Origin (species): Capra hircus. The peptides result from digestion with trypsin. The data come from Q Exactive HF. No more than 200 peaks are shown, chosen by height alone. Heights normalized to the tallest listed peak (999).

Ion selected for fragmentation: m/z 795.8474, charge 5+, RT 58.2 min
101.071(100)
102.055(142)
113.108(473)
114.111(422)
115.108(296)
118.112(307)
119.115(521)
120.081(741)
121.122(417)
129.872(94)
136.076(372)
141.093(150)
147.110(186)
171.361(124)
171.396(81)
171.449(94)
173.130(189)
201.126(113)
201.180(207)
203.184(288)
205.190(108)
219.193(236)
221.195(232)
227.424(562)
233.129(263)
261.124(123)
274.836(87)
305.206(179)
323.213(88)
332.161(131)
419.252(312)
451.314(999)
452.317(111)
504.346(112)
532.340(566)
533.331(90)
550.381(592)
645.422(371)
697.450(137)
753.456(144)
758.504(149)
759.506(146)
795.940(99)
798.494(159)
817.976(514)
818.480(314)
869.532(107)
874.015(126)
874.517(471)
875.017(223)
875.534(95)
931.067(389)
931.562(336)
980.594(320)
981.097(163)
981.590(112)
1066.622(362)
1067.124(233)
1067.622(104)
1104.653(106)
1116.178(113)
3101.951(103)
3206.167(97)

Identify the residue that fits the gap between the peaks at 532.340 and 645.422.
It works out to 113.082, which fits leucine or isoleucine (L/I) (residue mass 113.084).

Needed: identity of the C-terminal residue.
Lysine, symbol K.

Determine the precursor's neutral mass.
The m/z less the proton mass (1.00728), all multiplied by 5, is 3974.201 Da.

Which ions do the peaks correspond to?
y1 +K[+304.2054]: 451.314
y2 +V: 550.381
y3 +F: 697.450
y4 +T: 798.494
y5 +A: 869.532
b1 +[+304.2054]-N: 419.252
b2 +I: 532.340
b3 +I: 645.422
b4 +L: 758.504
b8++: 753.456
b9++ +E: 817.976
b10++ +I: 874.517
b11++ +L: 931.067
b12++ +V: 980.594
b14++ +GD: 1066.622
a2: 504.346
internal PY-CO: 233.129
internal PY: 261.124
internal PYA: 332.161
imm. Q: 101.071
imm. E: 102.055
imm. Y: 136.076
reporter: 113.108
reporter: 114.111
reporter: 115.108
reporter: 118.112
reporter: 119.115
reporter: 121.122
y1 iso1: 452.317
b4 iso1: 759.506
b9++ iso1: 818.480
b10++ iso1: 875.017
b11++ iso1: 931.562
b12++ iso1: 981.097
b12++ iso2: 981.590
b14++ iso1: 1067.124
b14++ iso2: 1067.622

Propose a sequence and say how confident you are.
[+304.2054]-NIILEEGK[+304.2054]EILVGDVGQTVDDPYATFVK[+304.2054]
Reliability: confident
Also possible: -

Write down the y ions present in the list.
y1, y2, y3, y4 and y5.